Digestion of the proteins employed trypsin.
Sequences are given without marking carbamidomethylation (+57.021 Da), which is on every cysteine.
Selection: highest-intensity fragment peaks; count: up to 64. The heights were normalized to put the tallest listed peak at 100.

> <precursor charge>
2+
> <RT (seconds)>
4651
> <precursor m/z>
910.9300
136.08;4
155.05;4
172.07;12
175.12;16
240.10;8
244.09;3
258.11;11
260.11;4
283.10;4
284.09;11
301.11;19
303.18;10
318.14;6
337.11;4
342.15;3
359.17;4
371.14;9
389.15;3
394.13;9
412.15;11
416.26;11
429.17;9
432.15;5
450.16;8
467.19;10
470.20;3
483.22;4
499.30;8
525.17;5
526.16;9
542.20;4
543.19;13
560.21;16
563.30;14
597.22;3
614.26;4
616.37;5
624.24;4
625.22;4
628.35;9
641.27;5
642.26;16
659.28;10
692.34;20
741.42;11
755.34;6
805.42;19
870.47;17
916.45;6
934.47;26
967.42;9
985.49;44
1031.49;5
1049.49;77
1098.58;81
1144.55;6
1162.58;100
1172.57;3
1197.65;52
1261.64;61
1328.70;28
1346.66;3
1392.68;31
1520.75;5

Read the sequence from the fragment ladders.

The precursor appears at m/z 910.9300 with charge 2+; its neutral mass is 1819.845 Da.

Start at 19.018 (water plus a proton) and follow the y series from the C-terminus:
y1 175.12: +156.10 = R
y2 303.18: +128.06 = Q
y3 416.26: +113.08 = L/I
y4 563.30: +147.04 = M(+15.99)
y5 692.34: +129.04 = E
y6 805.42: +113.08 = L/I
y7 934.47: +129.05 = E
y8 1049.49: +115.02 = D
y9 1162.58: +113.09 = L/I
y10 1261.64: +99.06 = V
y11 1392.68: +131.04 = M
y12 1520.75: +128.07 = Q
Intact peptide (MH+) less the final y ion: 300.10 = a gap consistent with H + Y, or N + W

The b ladder begins at 1.007 (a proton) and is read from the N-terminus:
b2 172.07: +171.06 = a gap consistent with G + N
b3 301.11: +129.04 = E
b4 429.17: +128.06 = Q
b5 560.21: +131.04 = M
b6 659.28: +99.07 = V

Result: {171.06}EQMVLDELEM(+15.99)LQR, incomplete where a mass is shown. L = Leu or Ile.

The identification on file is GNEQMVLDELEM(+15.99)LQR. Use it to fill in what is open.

The gap of 171.06 is GN, calculated 171.064.
Whole peptide: calculated 1819.844 Da, measured 1819.845.

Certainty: very high, 99%
Fragment annotation: y1 +R at 175.12, y2 +Q at 303.18, y3 +L at 416.26, y4 +M(+15.99) at 563.30, y5 +E at 692.34, y6 +L at 805.42, y7 +E at 934.47, y8 +D at 1049.49, y9 +L at 1162.58, y10 +V at 1261.64, y11 +M at 1392.68, y12 +Q at 1520.75, b2 +GN at 172.07, b3 +E at 301.11, b4 +Q at 429.17, b5 +M at 560.21, b6 +V at 659.28, y4-CH4SO at 499.30, y6-CH4SO at 741.42, y7-CH4SO at 870.47, y7-H2O at 916.45, y8-CH4SO at 985.49, y8-H2O at 1031.49, y9-CH4SO at 1098.58, y9-H2O at 1144.55, y10-CH4SO at 1197.65, b2-NH3 at 155.05, b3-H2O at 283.10, b3-NH3 at 284.09, b4-NH3 at 412.15, b5-H2O at 542.20, b5-NH3 at 543.19, b6-H2O at 641.27, b6-NH3 at 642.26, b7-NH3 at 755.34, int. EQ-H2O at 240.10, int. NE at 244.09, int. EQ at 258.11, int. QM at 260.11, int. QMV at 359.17, int. EQM-H2O at 371.14, int. EQM at 389.15